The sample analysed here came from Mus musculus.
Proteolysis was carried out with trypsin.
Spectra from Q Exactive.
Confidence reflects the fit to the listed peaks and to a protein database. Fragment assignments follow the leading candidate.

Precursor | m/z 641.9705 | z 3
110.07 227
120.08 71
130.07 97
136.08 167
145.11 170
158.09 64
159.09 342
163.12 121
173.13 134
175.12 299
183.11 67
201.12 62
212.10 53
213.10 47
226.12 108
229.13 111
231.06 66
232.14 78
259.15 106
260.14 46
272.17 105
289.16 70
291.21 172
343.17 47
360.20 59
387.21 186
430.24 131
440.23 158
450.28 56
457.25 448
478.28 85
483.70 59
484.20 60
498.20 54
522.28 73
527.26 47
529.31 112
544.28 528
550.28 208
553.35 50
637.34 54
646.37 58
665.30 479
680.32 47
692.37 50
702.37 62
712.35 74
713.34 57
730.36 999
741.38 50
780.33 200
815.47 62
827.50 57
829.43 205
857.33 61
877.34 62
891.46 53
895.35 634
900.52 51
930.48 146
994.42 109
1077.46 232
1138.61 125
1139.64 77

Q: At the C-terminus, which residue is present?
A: Arginine (R).

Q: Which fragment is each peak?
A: 136.08 [Y immonium] | 145.11 [tag ion] | 158.09 [y1-NH3] | 159.09 [W immonium] | 173.13 [int VT-CO] | 175.12 [y1] | 183.11 [int VT-H2O] | 201.12 [int VT] | 226.12 [int PQ] | 229.13 [y4 2+] | 231.06 [int DN(deam)] | 232.14 [y2] | 259.15 [b1] | 343.17 [y3-NH3] | 360.20 [y3] | 387.21 [b2] | 440.23 [y4-NH3] | 457.25 [y4] | 522.28 [a3] | 527.26 [y5-NH3] | 544.28 [y5] | 550.28 [b3] | 665.30 [b4] | 712.35 [y6-H2O] | 713.34 [y6-NH3] | 730.36 [y6] | 780.33 [b5] | 829.43 [y7] | 877.34 [b6-H2O] | 895.35 [b6] | 930.48 [y8] | 994.42 [b7] | 1077.46 [b8-H2O]

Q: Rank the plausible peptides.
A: (itraq4)-NQYDN(deam)DVTVWSPQGR
Estimated probability: 0.99

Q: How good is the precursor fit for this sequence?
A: Since the calculated m/z is 641.9700, the error works out to +0.8 ppm.

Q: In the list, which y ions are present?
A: y1, y2, y3, y4, y5, y6, y7 and y8.